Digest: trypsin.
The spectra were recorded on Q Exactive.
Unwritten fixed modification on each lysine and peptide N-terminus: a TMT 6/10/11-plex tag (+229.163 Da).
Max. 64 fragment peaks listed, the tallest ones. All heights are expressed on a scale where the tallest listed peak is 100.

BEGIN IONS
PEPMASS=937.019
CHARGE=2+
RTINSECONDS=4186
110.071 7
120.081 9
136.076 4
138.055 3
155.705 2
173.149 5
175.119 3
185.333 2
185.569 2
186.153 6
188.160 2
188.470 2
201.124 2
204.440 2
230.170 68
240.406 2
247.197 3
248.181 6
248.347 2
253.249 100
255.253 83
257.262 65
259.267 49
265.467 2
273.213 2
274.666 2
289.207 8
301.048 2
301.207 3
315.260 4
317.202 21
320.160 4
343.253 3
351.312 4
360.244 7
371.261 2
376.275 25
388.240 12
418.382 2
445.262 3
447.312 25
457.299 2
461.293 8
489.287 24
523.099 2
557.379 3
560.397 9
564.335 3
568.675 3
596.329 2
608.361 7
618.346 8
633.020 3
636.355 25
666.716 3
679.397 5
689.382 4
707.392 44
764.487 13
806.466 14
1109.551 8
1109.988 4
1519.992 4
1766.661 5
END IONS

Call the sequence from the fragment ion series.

Taking the precursor at m/z 937.019 with its charge of 2+, we get a neutral mass of 1872.023 Da.

y series, C-terminal residue first, counted from water plus a proton (19.018):
y1 376.275: +357.257 = K(+229.16)
y2 447.312: +71.037 = A
y3 560.397: +113.085 = L/I
y5 764.487: +204.090 = possibly F + G (order not shown)
Delta mass, final y ion to intact peptide (MH+): 1108.54 = an unassigned stretch

b series | from N-terminus | start H+ (1.007):
b1 317.202: +316.195 = S with the terminal +229.16
b2 388.240: +71.038 = A
b3 489.287: +101.047 = T
b4 636.355: +147.068 = F
b5 707.392: +71.037 = A
b6 806.466: +99.074 = V
b 1109.551: +303.085 = an unassigned stretch

Combined: SATFAV[303.085 Da][204.090 Da]LAK. These steps give only the mass of each gap. L is written for L/I.

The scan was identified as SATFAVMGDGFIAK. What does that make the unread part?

Gap 303.085 -> MGD (303.089)
Gap 204.090 -> GF (204.090)
The whole peptide comes to 1872.022 Da, against 1872.023 measured.

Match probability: 0.99
Peak identities:
  376.275 y_1
  447.312 y_2
  560.397 y_3
  764.487 y_5
  317.202 b_1
  388.240 b_2
  489.287 b_3
  636.355 b_4
  707.392 b_5
  806.466 b_6
  1109.551 b_9
  618.346 b_4-18
  689.382 b_5-18
  289.207 a_1
  360.244 a_2
  461.293 a_3
  608.361 a_4
  679.397 a_5
  320.160 int(ATF)
  120.081 immonium F
  230.170 whole tag